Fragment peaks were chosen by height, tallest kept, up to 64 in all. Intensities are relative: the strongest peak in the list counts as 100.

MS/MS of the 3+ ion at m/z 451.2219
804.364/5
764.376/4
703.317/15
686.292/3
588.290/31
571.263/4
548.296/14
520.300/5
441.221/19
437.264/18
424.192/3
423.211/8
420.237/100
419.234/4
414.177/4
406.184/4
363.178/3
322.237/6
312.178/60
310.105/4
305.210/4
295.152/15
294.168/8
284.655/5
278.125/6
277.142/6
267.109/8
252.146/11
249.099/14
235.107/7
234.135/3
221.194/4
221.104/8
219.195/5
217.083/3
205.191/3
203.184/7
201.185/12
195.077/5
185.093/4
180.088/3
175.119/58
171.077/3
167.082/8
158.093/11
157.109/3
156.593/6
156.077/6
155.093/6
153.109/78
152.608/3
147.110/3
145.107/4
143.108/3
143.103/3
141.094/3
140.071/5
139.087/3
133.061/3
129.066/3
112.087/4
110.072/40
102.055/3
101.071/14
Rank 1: [iTRAQ8plex]-DQTDFEHR - 0.99
Modifications: an iTRAQ 8-plex tag on the N-terminus | Formula: C50[13C]7H86N17[15N]O20 | Calculated mass: 1350.6471 Da | Error: -2.4 ppm | Protein match: ATP-dependent 6-phosphofructokinase, muscle type (Pfkm, P47858) | Location: 728-735
Identified fragments: b1 = 420.237, y2 = 312.178, y1 = 175.119, H immonium = 110.072, y4 = 588.290, y3 = 441.221, y5 = 703.317, y2-NH3 = 295.152, Q immonium = 101.071, internal-EH-H2O = 249.099, b2 = 548.296, y1-NH3 = 158.093, y3-H2O = 423.211, internal-EH = 267.109, y2-H2O = 294.168, y5+++ = 235.107, y2++ = 156.593, a2 = 520.300, y6 = 804.364, b4 = 764.376, R-NH3 immonium = 112.087, internal-FEH = 414.177, whole tag = 305.210, y4-NH3 = 571.263, y1-H2O = 157.109, internal-TD = 217.083, y3-NH3 = 424.192, y5-NH3 = 686.292, E immonium = 102.055

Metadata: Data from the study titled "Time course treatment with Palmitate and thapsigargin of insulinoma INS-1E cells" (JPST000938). Source species: Rattus rattus. Experimental condition: material: INS-1E insulinoma cells; strain: INS-1E. Protease: trypsin. The instrument in this experiment was LTQ Orbitrap Velos; ions were fragmented by HCD.